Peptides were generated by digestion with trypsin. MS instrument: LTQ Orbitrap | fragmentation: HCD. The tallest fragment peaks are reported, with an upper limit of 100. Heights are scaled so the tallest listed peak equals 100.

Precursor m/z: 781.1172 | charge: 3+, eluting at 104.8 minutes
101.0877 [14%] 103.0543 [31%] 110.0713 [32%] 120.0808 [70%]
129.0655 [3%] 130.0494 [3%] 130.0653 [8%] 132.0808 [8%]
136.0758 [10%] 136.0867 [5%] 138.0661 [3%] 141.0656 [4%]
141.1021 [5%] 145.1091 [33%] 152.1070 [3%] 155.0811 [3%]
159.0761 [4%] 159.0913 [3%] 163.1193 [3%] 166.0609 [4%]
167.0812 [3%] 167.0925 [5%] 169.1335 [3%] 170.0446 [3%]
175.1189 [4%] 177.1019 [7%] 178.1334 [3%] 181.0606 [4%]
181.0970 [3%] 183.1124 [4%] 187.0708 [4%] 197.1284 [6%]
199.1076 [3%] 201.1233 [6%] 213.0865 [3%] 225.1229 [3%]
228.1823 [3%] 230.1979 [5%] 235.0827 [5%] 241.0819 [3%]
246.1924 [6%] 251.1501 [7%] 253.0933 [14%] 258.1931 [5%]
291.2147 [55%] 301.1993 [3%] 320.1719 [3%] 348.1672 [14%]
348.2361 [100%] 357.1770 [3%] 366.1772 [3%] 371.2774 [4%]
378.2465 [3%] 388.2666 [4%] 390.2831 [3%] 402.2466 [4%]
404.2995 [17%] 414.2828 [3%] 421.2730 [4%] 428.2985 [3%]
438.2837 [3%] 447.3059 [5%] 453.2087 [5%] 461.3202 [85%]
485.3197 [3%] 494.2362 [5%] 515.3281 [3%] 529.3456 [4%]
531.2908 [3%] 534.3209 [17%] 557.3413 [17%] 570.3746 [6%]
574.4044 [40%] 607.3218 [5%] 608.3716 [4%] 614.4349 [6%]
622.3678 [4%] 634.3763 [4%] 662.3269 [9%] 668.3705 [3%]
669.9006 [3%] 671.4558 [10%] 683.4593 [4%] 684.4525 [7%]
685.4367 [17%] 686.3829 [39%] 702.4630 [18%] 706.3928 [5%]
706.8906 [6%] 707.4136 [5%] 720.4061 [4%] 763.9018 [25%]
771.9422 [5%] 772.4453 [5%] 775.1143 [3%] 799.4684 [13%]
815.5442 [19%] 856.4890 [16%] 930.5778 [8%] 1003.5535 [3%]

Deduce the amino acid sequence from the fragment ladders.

The 3+ precursor at m/z 781.1172 corresponds to a neutral mass of 2340.330 Da.

The y-ion series, read from the C-terminus, with a start of 19.018 (water plus a proton):
y1 291.2147: +272.1969 = K(+144.10)
y2 348.2361: +57.0214 = G
y3 461.3202: +113.0841 = L/I
y4 574.4044: +113.0842 = L/I
y5 702.4630: +128.0586 = Q
y6 815.5442: +113.0812 = L/I
y7 930.5778: +115.0336 = D
Between the last y ion and the whole peptide (MH+): 1410.76 = a gap that this step does not resolve

b ladder, read from the N-terminal end, beginning with a proton (1.007):
b1 258.1931: +257.1858 = L/I with the terminal +144.10
b2 371.2774: +113.0843 = L/I
b3 428.2985: +57.0211 = G
b4 557.3413: +129.0428 = E
b5 686.3829: +129.0416 = E
b6 799.4684: +113.0855 = L/I
b7 856.4890: +57.0206 = G
b8 1003.5535: +147.0645 = F

The complement of y 930.5778 lies 408.21 from b 1003.5535: a gap that this step does not resolve

These singly charged ions give only part of the sequence: [+144.1021]-LLGEELGF{408.21}DLQLLGK[+144.1021]. Read L as L or I.

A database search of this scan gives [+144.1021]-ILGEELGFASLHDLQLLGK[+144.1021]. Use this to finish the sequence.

The gap of 408.21 is ASLH, calculated 408.212.
Total: 2340.330 Da calculated, 2340.330 Da from the precursor.

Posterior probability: 99%
Fragment ions: y2 = 348.2361, y3 = 461.3202, imm(F) = 120.0808, y1 = 291.2147, y4 = 574.4044, b5 = 686.3829, whole tag = 145.1091, imm(H) = 110.0713, b13(2+) = 763.9018, y6 = 815.5442, y5 = 702.4630, y5-17 = 685.4367, b4 = 557.3413, y8(2+) = 534.3209, b7 = 856.4890, HD internal = 253.0933, b6 = 799.4684, y7 = 930.5778, LH internal = 251.1501, SL internal = 201.1233, b12(2+)+i = 706.8906, y13(2+)+i = 772.4453, a1 = 230.1979, HDLQ internal = 494.2362, SLHD internal = 453.2087, y13(2+) = 771.9422, b1 = 258.1931, b12(2+) = 706.3928, b2 = 371.2774, a4 = 529.3456, AS-18 internal = 141.0656, AS internal = 159.0761, GE internal = 187.0708, SL-18 internal = 183.1124, y10(2+) = 634.3763, LHD internal = 366.1772, parent-18(3+) = 775.1143, b3 = 428.2985, y11(2+) = 669.9006, DLQ internal = 357.1770, b8 = 1003.5535, b5-18 = 668.3705